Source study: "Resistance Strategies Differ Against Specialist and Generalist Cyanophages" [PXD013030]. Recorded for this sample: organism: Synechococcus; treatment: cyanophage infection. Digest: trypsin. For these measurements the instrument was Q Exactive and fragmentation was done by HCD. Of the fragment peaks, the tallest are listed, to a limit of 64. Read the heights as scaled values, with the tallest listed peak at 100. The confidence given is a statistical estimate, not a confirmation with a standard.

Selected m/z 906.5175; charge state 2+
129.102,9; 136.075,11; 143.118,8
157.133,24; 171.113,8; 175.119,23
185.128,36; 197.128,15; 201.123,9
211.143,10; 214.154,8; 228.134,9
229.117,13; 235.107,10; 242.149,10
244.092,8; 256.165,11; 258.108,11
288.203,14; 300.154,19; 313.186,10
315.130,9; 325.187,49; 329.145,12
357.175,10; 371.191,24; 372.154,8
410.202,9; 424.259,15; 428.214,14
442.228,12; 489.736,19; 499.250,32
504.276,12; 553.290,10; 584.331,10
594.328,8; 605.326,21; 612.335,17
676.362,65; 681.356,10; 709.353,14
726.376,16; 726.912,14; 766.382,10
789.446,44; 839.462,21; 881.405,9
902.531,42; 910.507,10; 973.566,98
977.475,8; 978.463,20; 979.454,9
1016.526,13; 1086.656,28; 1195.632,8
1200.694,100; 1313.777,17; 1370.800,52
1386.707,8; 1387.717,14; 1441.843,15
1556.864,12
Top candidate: ALADAGINIALIATSEIR
Conf.: secure, 99%
Modified residues: none
Formula: C79H138N22O26
Theoretical neutral mass: 1811.0153 Da
Error: +2.9 ppm
Matched intensity: 70%
Backbone bonds with an ion: 15 of 17
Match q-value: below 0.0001
Measured neutral mass: 1811.020 Da
Fragment annotation: y1 (175.119), y2 (288.203), y4 (504.276), y5 (605.326), y6 (676.362), y7 (789.446), y8 (902.531), y9 (973.566), y10 (1086.656), y11 (1200.694), y12 (1313.777), y13 (1370.800), y14 (1441.843), y15 (1556.864), b2 (185.128), b3 (256.165), b4 (371.191), b5 (442.228), b6 (499.250), b7 (612.335), b8 (726.376), b9 (839.462), b10 (910.507), b7-H2O (594.328), b8-NH3 (709.353), a2 (157.133), internal GI-CO (143.118), internal GI (171.113), internal IN (228.134), internal AGI (242.149), internal DAG (244.092), internal ADA (258.108), internal LAD (300.154), internal ADAG (315.130), internal DAGI (357.175)